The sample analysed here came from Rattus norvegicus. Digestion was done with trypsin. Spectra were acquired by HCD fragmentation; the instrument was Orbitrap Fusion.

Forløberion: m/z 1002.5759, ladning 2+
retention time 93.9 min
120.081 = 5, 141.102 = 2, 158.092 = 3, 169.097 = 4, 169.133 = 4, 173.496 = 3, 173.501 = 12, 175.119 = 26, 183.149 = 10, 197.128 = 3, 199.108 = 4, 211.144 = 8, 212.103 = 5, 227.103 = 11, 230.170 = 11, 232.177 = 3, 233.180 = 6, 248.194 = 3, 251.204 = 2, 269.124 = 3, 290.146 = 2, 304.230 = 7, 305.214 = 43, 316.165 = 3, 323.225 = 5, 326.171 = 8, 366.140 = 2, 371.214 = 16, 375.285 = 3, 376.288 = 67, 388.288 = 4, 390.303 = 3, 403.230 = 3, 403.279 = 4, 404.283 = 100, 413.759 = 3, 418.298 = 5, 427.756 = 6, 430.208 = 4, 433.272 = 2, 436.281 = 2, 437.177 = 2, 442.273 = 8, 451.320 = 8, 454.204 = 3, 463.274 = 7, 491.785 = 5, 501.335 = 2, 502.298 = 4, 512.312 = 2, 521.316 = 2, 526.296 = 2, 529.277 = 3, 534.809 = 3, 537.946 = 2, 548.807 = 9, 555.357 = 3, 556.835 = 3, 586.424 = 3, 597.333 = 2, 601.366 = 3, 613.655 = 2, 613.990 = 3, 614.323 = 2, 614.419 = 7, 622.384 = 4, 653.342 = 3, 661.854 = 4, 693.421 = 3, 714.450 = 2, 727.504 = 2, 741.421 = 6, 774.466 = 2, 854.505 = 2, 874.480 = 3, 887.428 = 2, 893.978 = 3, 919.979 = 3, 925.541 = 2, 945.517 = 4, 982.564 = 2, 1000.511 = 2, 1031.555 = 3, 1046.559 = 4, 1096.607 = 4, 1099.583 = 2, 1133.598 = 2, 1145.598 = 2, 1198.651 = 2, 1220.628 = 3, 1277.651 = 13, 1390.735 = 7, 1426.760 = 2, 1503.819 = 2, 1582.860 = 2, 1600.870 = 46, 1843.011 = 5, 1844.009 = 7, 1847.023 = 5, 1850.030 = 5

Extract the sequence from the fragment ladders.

Given a precursor m/z of 1002.5759 and a charge of 2+, the neutral mass equals 2003.137 Da.

y ions in order from the C-terminus, measured from water plus a proton (19.018):
y1 175.119: +156.101 = R
y2 290.146: +115.027 = D
y3 403.230: +113.084 = L/I
y4 502.298: +99.068 = V
y5 601.366: +99.068 = V
y6 714.450: +113.084 = L/I
y7 874.480: +160.030 = C(+57.02)
y8 945.517: +71.037 = A
y9 1046.559: +101.042 = T
y10 1133.598: +87.039 = S
y11 1220.628: +87.030 = S
y12 1277.651: +57.023 = G
y13 1390.735: +113.084 = L/I
y14 1503.819: +113.084 = L/I
y15 1600.870: +97.051 = P
Step from the last y ion to MH+: 403.27 = V with the terminal +304.21

Start at 1.007 (a proton) and follow the b series from the N-terminus:
b1 404.283: +403.276 = V with the terminal +304.21
b2 501.335: +97.052 = P
b3 614.419: +113.084 = L/I
b4 727.504: +113.085 = L/I

The peptide that matches is [TMTpro]-VPLLGSSTAC[Carbamidomethyl]IVVLDR, with a calculated mass of 2003.141 Da. The mass differences alone cannot distinguish L from I.

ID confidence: 0.99
Identified fragments: 175.119 y1, 290.146 y2, 403.230 y3, 502.298 y4, 601.366 y5, 714.450 y6, 874.480 y7, 945.517 y8, 1046.559 y9, 1133.598 y10, 1220.628 y11, 1277.651 y12, 1390.735 y13, 1503.819 y14, 1600.870 y15, 404.283 b1, 501.335 b2, 614.419 b3, 727.504 b4, 158.092 y1-NH3, 1582.860 y15-H2O, 376.288 a1, 586.424 a3, 183.149 internal PL-CO, 211.144 internal PL, 305.214 tag ion